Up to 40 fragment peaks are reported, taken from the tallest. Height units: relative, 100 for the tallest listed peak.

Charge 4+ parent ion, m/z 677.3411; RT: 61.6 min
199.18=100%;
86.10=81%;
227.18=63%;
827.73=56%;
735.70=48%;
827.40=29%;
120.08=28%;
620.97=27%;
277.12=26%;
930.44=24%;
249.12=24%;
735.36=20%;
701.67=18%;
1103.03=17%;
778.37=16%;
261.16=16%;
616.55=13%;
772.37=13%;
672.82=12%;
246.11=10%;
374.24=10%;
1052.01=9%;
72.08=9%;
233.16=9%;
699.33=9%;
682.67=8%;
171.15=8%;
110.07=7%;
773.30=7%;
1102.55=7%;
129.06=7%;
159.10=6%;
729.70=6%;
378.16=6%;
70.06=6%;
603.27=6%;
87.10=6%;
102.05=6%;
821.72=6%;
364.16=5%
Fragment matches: 70.06 [immonium P] | 72.08 [immonium V] | 86.10 [immonium L/I] | 87.10 [immonium L/I M+1] | 110.07 [immonium H] | 120.08 [immonium F] | 199.18 [a2] | 227.18 [b2] | 246.11 [internal TGS] | 249.12 [internal FE-CO] | 277.12 [internal FE] | 364.16 [internal PEH] | 374.24 [b3] | 672.82 [precursor-H2O++++] | 682.67 [y17+++] | 699.33 [y11++] | 701.67 [y18+++] | 735.36 [y19+++] | 735.70 [y19+++ M+1] | 778.37 [y20+++] | 827.40 [y21+++] | 827.73 [y21+++ M+1] | 930.44 [y15++] | 1052.01 [y18++] | 1102.55 [y19++]
Interpretation: LLFETGSVPEHVIEQHREEAEEK (90%)
Elemental formula: C118H184N32O41
Calculated mass: 2705.3297 Da
Precursor error: +2.1 ppm
Matched intensity: 81%
Cleavages seen: 7 of 22
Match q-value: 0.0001
From protein: Elongation factor 1-alpha (tef1A, I3R1H3)
Residues: 26-48
Protein's organism: Haloferax mediterranei
Precursor neutral mass: 2705.335 Da
Order not shown by the fragments: S7-V8, P9-V12, I13-K23

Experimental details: The sample is from Haloferax mediterranei ATCC 33500. The sample: strain: R-4 (ATCC 33500); material: membrane fraction (detergent micelles); genotype: wild type; treatment: anaerobic with 50 mM nitrate (denitrifying); time: 6 days anaerobic incubation; medium: 20% salt water with 0.5% yeast extract; extract: Triton X-100 solubilised membrane proteins; method: reversed-phase peptide LC, positive ESI QTOF, Auto MS/MS. Enzymatic digestion was performed using trypsin. The spectra were recorded with CID fragmentation.